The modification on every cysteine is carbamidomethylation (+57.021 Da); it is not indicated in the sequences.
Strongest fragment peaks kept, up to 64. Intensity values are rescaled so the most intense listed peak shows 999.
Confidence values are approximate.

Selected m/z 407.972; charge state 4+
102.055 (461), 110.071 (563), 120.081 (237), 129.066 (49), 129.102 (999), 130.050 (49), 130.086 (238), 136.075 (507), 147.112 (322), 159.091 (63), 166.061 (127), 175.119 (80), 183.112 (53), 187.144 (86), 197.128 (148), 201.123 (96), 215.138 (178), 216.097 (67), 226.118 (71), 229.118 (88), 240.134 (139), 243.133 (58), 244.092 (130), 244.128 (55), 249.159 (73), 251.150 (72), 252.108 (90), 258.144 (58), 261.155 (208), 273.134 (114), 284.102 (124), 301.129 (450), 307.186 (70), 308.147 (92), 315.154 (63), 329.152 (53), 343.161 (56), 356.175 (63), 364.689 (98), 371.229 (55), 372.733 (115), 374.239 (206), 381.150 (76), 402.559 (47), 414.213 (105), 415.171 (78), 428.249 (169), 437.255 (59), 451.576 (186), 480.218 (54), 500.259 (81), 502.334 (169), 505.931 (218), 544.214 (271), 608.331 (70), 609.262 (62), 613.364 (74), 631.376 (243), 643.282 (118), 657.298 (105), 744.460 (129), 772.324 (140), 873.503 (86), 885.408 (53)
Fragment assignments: y1 +K 147.11, y2 +N 261.16, y3 +L 374.24, y4 +K 502.33, y5 +E 631.38, y6 +I 744.46, y6²⁺ 372.73, y7 +E 873.50, y7²⁺ 437.26, y10²⁺ +NEV 608.33, y11³⁺ +H 451.58, y12³⁺ +Y 505.93, b3 +LYH 414.21, b5 +NE 657.30, b5²⁺ 329.15, b7 +VE 885.41, y1-H2O 129.10, y1-NH3 130.09, y2-NH3 244.13, y5-H2O 613.36, y5-H2O²⁺ 307.19, y7-H2O²⁺ 428.25, a2 249.16, internal EV-CO 201.12, internal EI-CO 215.14, internal NE-CO 216.10, internal EV 229.12, internal EK-H2O 240.13, internal EI 243.13, internal NE 244.09, internal HN 252.11, internal EK 258.14, internal YH-CO 273.13, internal YH 301.13, internal NEV 343.16, internal IEK 371.23, internal HNE 381.15, internal YHN 415.17, internal HNEV 480.22, internal YHNE 544.21, E immonium 102.06, H immonium 110.07, Y immonium 136.08
Best candidate: LYHNEVEIEKLNK
Conf.: 99%
Lower-ranked matches: none close
PTMs: none; Formula: C73H117N19O23; Backbone bonds with an ion: 11 of 12; From protein: Structural maintenance of chromosomes protein 1A (SMC1A, Q14683); Protein's organism: Homo sapiens

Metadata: Sample: Homo sapiens. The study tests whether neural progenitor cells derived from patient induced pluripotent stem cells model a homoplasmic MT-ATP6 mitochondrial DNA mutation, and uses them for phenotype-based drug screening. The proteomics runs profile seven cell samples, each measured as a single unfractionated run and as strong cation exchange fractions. Sample details: method: strong cation exchange fractionation; extract: strong cation exchange peptide fraction; fraction: SCX fraction X. The protein sample was treated with trypsin for digestion. The fragmentation method was HCD.